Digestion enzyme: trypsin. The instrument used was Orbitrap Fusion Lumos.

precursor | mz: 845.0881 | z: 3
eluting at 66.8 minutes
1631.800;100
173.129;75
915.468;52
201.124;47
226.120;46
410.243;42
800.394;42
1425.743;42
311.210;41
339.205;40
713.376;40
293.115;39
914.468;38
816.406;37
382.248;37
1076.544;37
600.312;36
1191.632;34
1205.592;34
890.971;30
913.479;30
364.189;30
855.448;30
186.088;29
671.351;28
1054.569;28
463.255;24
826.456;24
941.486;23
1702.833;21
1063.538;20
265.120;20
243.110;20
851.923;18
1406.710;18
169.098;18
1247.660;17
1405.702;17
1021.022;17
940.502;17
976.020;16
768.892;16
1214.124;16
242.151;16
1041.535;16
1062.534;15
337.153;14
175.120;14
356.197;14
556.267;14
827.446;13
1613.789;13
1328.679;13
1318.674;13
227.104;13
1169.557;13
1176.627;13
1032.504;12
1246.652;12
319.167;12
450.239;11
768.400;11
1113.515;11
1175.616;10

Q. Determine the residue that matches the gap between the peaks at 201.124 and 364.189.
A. Measured gap 163.065 versus residue mass 163.063: a match to tyrosine (Y).

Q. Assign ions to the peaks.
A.
mz,ion
463.255,y5
600.312,y6 +H
671.351,y7 +A
800.394,y8 +E
913.479,y9 +I
1076.544,y10 +Y
1205.592,y11 +E
1318.674,y12 +L
1405.702,y13 +S
1631.800,y15 +PE
816.406,y15 2+
1702.833,y16 +A
851.923,y16 2+
1021.022,y20 2+
201.124,b2 +SL
364.189,b3 +Y
1328.679,b13
1613.789,y15-H2O
173.129,a2
226.120,int PAG
242.151,int AGL
339.205,int PAGL
410.243,int PAGLA
556.267,int PESLE
1406.710,y13 M+1

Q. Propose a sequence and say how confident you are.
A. SLYEPAGLAPESLEYIEAHGTGTK
P(correct): 0.99